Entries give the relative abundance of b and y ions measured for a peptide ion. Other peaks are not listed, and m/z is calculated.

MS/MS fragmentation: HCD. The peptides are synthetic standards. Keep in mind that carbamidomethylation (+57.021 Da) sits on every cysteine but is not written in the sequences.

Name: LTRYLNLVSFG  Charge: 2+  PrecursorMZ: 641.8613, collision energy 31
215.139	10 = b2
223.108	830 = y2
310.140	350 = y3
371.240	40 = b3
381.219	140 = b6 2+
409.208	30 = y4
437.761	200 = b7 2+
487.295	30 = b8 2+
522.292	70 = y5
530.811	140 = b9 2+
534.303	30 = b4
647.388	100 = b5
761.430	440 = b6
874.515	750 = b7
973.583	1000 = b8
1060.615	600 = b9

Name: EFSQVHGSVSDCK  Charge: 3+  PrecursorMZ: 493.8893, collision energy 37
147.113	170 = y1
255.105	20 = y4 2+
277.118	20 = b2
307.143	1000 = y2
422.170	120 = y3
436.698	20 = b8 2+
445.195	430 = y8 2+
492.209	40 = b4
494.729	70 = y9 2+
509.202	300 = y4
558.759	10 = y10 2+
602.275	110 = y11 2+
608.271	90 = y5
695.303	110 = y6
752.324	550 = y7
889.383	230 = y8
988.452	50 = y9

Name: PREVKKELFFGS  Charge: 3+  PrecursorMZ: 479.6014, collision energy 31
106.050	710 = y1
163.071	540 = y2
254.161	100 = b2
305.687	20 = b5 2+
310.140	60 = y3
369.735	70 = b6 2+
383.204	130 = b3
434.256	130 = b7 2+
482.272	200 = b4
490.798	290 = b8 2+
564.332	1000 = b9 2+
592.322	10 = y10 2+
610.367	200 = b5
637.866	640 = b10 2+
666.377	370 = b11 2+
738.462	40 = b6
827.430	10 = y7
867.505	40 = b7
980.589	50 = b8
1127.657	20 = b9

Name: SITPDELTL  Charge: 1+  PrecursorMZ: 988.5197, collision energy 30
201.123	270 = b2
233.150	120 = y2
302.171	260 = b3
399.224	20 = b4
475.276	50 = y4
643.293	240 = b6
687.356	1000 = y6
756.377	170 = b7
788.404	320 = y7
857.425	70 = b8

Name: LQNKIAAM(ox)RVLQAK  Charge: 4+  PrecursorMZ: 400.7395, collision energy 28
147.113	417 = y1
218.150	133 = y2
242.150	183 = b2
346.208	33 = y3
348.199	117 = b9 3+
356.193	50 = b3
381.222	67 = b10 3+
415.588	67 = y11 3+
418.917	83 = b11 3+
431.252	67 = y7 2+
453.603	300 = y12 3+
459.293	50 = y4
466.771	333 = y8 2+
484.288	117 = b4
485.282	167 = b13 3+
496.289	133 = y13 3+
502.289	1000 = y9 2+
558.361	17 = y5
558.832	450 = y10 2+
571.329	167 = b10 2+
622.879	100 = y11 2+
627.871	50 = b11 2+

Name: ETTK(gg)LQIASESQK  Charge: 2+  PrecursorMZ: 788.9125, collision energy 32
147.113	110 = y1
231.098	50 = b2
275.171	90 = y2
362.203	380 = y3
491.246	150 = y4
574.283	50 = b4
578.278	520 = y5
623.344	140 = y10 2+
649.315	990 = y6
673.867	120 = y11 2+
687.367	80 = b5
724.391	20 = y12 2+
762.399	710 = y7
815.426	60 = b6
890.458	810 = y8
928.510	40 = b7
999.547	20 = b8
1003.542	1000 = y9
1086.579	20 = b9
1245.680	160 = y10
1346.727	70 = y11